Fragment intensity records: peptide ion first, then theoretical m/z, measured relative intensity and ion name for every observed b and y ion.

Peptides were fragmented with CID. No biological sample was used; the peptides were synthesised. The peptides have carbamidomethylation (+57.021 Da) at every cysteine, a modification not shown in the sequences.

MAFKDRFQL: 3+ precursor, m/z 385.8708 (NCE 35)
132.102 3 y1
203.085 3 b2
260.160 1 y2
282.169 1 y4^2+
297.141 1 b5^2+
339.682 1 y5^2+
350.153 1 b3
403.730 1 y6^2+
407.229 1 y3
448.726 1 b7^2+
477.264 21 y7^2+
478.248 10 b4
512.755 100 b8^2+
512.782 100 y8^2+
563.330 1 y4
593.275 1 b5
678.357 1 y5
749.376 1 b6
806.452 1 y6
896.445 1 b7

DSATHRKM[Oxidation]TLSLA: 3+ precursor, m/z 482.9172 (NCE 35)
203.066 5 b2
203.139 5 y2
274.103 1 b3
290.171 1 y3
334.659 1 b6^2+
375.151 1 b4
390.220 1 y7^2+
398.707 1 b7^2+
403.255 1 y4
468.271 10 y8^2+
504.303 1 y5
512.210 1 b5
522.748 1 b9^2+
536.800 4 y9^2+
579.290 10 b10^2+
587.324 5 y10^2+
622.806 35 b11^2+
622.843 35 y11^2+
651.338 1 y6
666.359 2 y12^2+
668.311 1 b6
679.348 100 b12^2+
779.433 1 y7
796.406 1 b7
943.441 1 b8
1044.489 1 b9

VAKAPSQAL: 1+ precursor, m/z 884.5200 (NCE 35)
299.208 2 b3
331.198 2 y3
370.245 8 b4
418.230 2 y4
467.298 2 b5
515.282 100 y5
554.330 4 b6
586.320 51 y6
682.388 24 b7
714.414 37 y7
753.425 38 b8
785.452 3 y8

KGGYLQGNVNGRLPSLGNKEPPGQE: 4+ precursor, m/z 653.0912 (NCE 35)
186.124 1 b2
243.145 1 b3
260.150 1 b5^2+
276.119 1 y2
324.179 1 b6^2+
333.140 1 y3
406.208 1 b4
409.711 3 b8^2+
430.193 5 y4
449.717 2 y8^2+
453.249 1 b13^3+
459.246 10 b9^2+
478.228 4 y9^2+
485.600 1 b14^3+
514.611 1 b15^3+
516.267 2 b10^2+
519.293 4 b5
526.946 24 y15^3+
527.246 24 y5
534.770 2 y10^2+
552.306 3 b16^3+
571.313 8 b17^3+
578.286 1 y11^2+
609.327 2 b18^3+
626.812 2 y12^2+
635.997 7 y18^3+
647.351 1 b6
679.370 7 b13^2+
683.354 3 y13^2+
695.040 100 b20^3+
697.691 1 y20^3+
704.373 2 b7
727.391 13 b21^3+
727.897 13 b14^2+
735.385 2 y21^3+
759.741 6 b22^3+
761.405 3 y14^2+
771.413 12 b15^2+
778.749 21 b23^3+
784.384 6 y7
789.740 5 y22^3+
808.747 3 y23^3+
818.416 6 b8
821.435 90 b24^3+
827.754 10 y24^3+
827.955 10 b16^2+
846.937 21 y16^2+
856.466 13 b17^2+
896.471 5 y17^2+
898.427 4 y8
913.487 10 b18^2+
917.484 2 b9
953.492 1 y18^2+
955.448 4 y9
977.534 1 b19^2+
982.003 1 y19^2+
1031.527 1 b10
1068.532 1 y10
1088.548 1 b11
1090.582 1 b21^2+
1102.575 1 y21^2+
1155.564 1 y11
1167.619 1 b23^2+